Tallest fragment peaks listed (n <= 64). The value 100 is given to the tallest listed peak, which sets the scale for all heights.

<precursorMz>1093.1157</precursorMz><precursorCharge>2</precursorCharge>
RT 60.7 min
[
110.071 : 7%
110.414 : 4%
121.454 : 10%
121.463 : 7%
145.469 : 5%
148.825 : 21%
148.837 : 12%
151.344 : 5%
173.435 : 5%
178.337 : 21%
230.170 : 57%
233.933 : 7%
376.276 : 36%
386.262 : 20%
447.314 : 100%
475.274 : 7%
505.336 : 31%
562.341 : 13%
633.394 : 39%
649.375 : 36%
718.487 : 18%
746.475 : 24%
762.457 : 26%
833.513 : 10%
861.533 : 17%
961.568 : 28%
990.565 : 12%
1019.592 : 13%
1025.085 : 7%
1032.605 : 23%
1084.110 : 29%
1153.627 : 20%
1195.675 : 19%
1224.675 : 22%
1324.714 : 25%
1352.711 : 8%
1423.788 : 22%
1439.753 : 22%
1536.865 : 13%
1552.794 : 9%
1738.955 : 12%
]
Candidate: FK(tmt)QISQAYEVLSDAK(tmt) - firm, 99%
Mods: a TMT 6/10/11-plex tag on K2 and a TMT 6/10/11-plex tag on K15; Mass error: -1.3 ppm; Intensity explained: 82%; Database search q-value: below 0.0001; Measured neutral mass: 2184.217 Da
Ion assignments: 376.28 (y1); 447.31 (y2); 562.34 (y3); 649.38 (y4); 762.46 (y5); 861.53 (y6); 990.57 (y7); 1153.63 (y8); 1224.68 (y9); 1352.71 (y10); 1439.75 (y11); 1019.59 (y14²⁺); 505.34 (b2); 633.39 (b3); 746.48 (b4); 833.51 (b5); 961.57 (b6); 1032.61 (b7); 1195.68 (b8); 1324.71 (b9); 1423.79 (b10); 1536.87 (b11); 1738.96 (b13); 718.49 (a4); 1084.11 (p-H2O²⁺); 230.17 (cleaved tag)

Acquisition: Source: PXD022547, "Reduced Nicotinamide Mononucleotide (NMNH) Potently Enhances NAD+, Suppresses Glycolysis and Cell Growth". The sample material stems from Homo sapiens. Sample details: material: cultured cells. Peptides were produced with trypsin as the protease. The mass spectrometer used was Orbitrap Fusion Lumos, with HCD as the fragmentation method.